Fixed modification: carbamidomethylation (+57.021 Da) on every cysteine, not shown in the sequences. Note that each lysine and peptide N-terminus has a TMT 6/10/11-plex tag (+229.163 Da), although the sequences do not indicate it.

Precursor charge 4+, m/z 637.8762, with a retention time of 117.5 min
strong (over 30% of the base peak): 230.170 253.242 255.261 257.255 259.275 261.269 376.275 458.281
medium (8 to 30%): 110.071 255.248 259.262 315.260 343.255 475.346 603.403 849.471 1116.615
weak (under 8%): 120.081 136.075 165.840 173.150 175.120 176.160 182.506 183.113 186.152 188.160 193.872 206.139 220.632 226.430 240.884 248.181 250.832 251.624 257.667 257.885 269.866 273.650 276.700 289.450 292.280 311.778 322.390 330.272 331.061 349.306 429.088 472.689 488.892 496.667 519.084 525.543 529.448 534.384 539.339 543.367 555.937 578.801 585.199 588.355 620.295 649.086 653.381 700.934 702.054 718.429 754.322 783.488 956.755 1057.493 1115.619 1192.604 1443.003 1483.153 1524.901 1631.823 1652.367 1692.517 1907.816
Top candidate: LDPSKKDEVMDQVK [very high]
PTMs: only the fixed ones; Theoretical neutral mass: 2547.4754 Da; Precursor error: +0.1 ppm; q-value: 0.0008; Organism: Mytilus galloprovincialis; Precursor neutral mass: 2547.476 Da; Order taken from the database: P3-K6, D7-V9
Annotation:
- tag ion, 230.170
- b2, 458.281
- y1, 376.275
- y3, 603.403
- a1, 315.260
- y2, 475.346
- b1, 343.255
- y5, 849.471
- y8, 1192.604
- y4, 718.429

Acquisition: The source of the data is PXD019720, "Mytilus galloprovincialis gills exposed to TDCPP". organism=Mytilus galloprovincialis. Sample conditions: run type: fraction series; material: gills; mixed conditions: control, solvent control (acetone) and TDCPP 10 µg/L at 7 and 28 days; extract: high pH reversed-phase peptide fraction; fraction: fraction 6. Protease: trypsin. The instrument was LTQ Orbitrap Elite.